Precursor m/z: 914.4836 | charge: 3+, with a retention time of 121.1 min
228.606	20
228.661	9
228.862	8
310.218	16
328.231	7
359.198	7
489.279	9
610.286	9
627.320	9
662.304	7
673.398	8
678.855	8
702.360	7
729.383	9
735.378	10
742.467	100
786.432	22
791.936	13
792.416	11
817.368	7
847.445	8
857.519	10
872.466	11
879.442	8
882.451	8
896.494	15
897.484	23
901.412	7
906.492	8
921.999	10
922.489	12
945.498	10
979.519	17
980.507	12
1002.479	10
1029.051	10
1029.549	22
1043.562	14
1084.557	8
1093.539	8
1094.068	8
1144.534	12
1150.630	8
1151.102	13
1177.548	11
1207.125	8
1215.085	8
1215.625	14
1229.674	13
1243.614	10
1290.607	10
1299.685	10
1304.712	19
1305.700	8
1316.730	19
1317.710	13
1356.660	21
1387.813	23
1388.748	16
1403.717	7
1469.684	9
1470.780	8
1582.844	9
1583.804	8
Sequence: LAQENEVDFILLGGDLFHENKPSR (90%)
Modifications: none
Precursor error: +17.1 ppm
Explained intensity: 15%
Bonds covered: 8 of 23
Source protein: Double-strand break repair protein MRE11 (MRE11, P49959)
Protein positions: 46-69
Species: Homo sapiens
Observed mass: 2740.429 Da
Order not fixed by the main ion series: L1-Q3, E4-E6, F9-I10, G13-K21, P22-R24
Identified fragments: {"y3+": 359.198, "y12+": 1356.660, "y13++": 735.378, "y14+": 1582.844, "y16++": 921.999, "y17++": 979.519, "y18++": 1029.051, "y21++": 1215.085, "y19-H2O++": 1084.557, "y18++ 13C": 1029.549}

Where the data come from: Biological source: Homo sapiens. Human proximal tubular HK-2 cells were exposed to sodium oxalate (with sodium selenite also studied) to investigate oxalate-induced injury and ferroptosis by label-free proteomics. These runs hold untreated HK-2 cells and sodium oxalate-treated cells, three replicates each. Sample conditions: strain: HK-2; material: cells; treatment: sodium oxalate. Digestion protease: trypsin. Mass spectrometer Q Exactive, fragmentation HCD.